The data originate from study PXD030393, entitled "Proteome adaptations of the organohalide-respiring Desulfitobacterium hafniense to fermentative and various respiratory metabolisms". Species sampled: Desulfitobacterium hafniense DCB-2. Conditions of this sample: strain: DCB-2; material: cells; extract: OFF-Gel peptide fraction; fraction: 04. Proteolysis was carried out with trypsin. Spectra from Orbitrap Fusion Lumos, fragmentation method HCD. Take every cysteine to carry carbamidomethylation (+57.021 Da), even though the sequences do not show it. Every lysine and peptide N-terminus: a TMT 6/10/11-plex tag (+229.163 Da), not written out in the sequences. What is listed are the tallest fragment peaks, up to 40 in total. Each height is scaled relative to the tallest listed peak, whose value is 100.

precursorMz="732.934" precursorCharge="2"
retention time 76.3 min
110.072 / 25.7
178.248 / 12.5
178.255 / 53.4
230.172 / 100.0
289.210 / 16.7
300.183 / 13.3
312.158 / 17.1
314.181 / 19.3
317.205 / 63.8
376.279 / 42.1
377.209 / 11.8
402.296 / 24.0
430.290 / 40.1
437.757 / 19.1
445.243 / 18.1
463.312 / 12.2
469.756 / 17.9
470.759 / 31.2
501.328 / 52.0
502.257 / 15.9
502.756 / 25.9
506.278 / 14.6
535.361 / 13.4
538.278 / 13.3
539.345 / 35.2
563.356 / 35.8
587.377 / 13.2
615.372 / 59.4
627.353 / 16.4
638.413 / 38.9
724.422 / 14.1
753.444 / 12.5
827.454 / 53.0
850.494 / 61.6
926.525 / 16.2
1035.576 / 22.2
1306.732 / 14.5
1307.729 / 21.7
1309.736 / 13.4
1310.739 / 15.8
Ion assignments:
- 230.172: intact tag
- 289.210: a_1
- 312.158: PDV internal
- 317.205: b_1
- 376.279: y_1
- 402.296: a_2
- 430.290: b_2
- 501.328: b_3
- 539.345: y_2
- 587.377: a_4
- 615.372: b_4
- 638.413: y_3
- 724.422: precursor-NH3++
- 753.444: y_4
- 827.454: b_6
- 850.494: y_5
- 926.525: b_7
- 1035.576: y_7
Ranking:
- SIANPDVYK	confident, 99%
PTMs: only the fixed ones
Calculated mass: 1463.8390 Da
Bonds covered: 8 of 8
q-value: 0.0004
Protein match: Peptidase C39-like domain-containing protein (Dhaf_4029, B8FT23)
Order taken from the database: none